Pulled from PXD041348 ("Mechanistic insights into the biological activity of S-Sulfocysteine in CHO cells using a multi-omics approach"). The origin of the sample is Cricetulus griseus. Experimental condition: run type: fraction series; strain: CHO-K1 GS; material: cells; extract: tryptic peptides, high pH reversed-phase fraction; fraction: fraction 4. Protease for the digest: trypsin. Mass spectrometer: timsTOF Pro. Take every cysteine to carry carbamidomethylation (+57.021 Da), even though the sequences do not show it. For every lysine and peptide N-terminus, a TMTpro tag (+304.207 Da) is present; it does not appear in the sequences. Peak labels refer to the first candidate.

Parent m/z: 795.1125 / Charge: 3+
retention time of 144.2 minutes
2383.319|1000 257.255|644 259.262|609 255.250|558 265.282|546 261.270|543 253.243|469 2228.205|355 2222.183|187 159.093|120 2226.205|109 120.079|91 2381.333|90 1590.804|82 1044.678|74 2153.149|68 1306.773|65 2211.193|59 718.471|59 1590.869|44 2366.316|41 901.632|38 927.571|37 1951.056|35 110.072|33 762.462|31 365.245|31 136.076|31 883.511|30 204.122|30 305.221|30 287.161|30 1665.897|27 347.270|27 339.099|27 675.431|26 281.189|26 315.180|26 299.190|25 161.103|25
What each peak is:
| m/z | ion |
|---|---|
| 718.471 | y4 |
| 1044.678 | y7 +IGR |
| 1306.773 | y9 +FD |
| 1951.056 | y14 |
| 2383.319 | precursor |
| 120.079 | immonium F |
| 159.093 | immonium W |
Call: QWTLEDFDIGRPLGK
Conf.: strong
PTMs: only the fixed ones | Formula: C97[13C]14H173N23[15N]4O30 | Monoisotopic mass: 2382.3193 Da | Share of listed intensity explained: 23% | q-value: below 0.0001 | Measured neutral mass: 2382.316 Da | Order not shown by the fragments: W2-D6, F7-D8, I9-R11, P12-K15